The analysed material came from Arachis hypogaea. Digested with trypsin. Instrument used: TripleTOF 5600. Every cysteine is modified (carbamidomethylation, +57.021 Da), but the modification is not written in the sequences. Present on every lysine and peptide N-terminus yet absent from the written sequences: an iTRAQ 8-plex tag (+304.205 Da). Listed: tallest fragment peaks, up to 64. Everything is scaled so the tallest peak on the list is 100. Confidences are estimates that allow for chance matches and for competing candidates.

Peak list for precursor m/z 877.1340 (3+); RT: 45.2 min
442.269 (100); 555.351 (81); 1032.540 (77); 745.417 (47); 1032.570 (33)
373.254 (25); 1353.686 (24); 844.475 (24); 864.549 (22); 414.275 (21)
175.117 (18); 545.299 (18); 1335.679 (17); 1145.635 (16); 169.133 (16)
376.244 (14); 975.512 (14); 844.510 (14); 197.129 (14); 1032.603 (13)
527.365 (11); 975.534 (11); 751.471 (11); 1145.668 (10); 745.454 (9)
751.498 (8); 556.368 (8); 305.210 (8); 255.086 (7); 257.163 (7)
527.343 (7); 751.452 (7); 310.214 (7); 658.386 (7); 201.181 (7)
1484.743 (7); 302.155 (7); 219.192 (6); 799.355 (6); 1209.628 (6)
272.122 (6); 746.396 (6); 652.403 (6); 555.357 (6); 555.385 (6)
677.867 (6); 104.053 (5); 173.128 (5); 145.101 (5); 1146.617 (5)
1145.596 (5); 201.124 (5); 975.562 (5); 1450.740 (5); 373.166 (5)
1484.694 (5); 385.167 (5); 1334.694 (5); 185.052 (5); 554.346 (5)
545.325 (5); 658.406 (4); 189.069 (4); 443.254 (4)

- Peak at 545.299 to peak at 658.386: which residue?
  A difference of 113.087 is observed; it matches leucine or isoleucine (L/I), residue mass 113.084.

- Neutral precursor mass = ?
  2628.380 Da, where the mass equals 3 times (m/z − 1.00728).

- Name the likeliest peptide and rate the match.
  HIPVIN[Deamidated]DDSGMIGMVSIGDVVR
Posterior probability: 85%
Runners-up: HIPVINDDSGMIGMVSIGDVVR via the M+1 peak (5%)
Either deamidation, or the instrument picked a heavier isotope.

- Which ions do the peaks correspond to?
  [(104.053, "immonium M"), (169.133, "internal PV-CO"), (173.128, "internal SI-CO"), (175.117, "y(1)"), (189.069, "internal GM"), (197.129, "internal PV"), (201.124, "internal SI"), (257.163, "y(2)-NH3"), (272.122, "internal GDV"), (305.210, "intact tag"), (373.254, "y(3)"), (376.244, "b(4)(2+)"), (414.275, "a(1)"), (442.269, "b(1)"), (527.365, "a(2)"), (545.299, "y(5)"), (555.357, "b(2)"), (652.403, "b(3)"), (658.386, "y(6)"), (745.417, "y(7)"), (751.471, "b(4)"), (844.475, "y(8)"), (864.549, "b(5)"), (975.534, "y(9)"), (1032.540, "y(10)"), (1145.635, "y(11)"), (1209.628, "b(8)"), (1335.679, "b(10)-H2O"), (1353.686, "b(10)"), (1484.743, "b(11)")]

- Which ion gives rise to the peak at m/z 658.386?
  m/z 658.386 is identified as y(6), representing the last 6 residues (IGDVVR), charge 1+.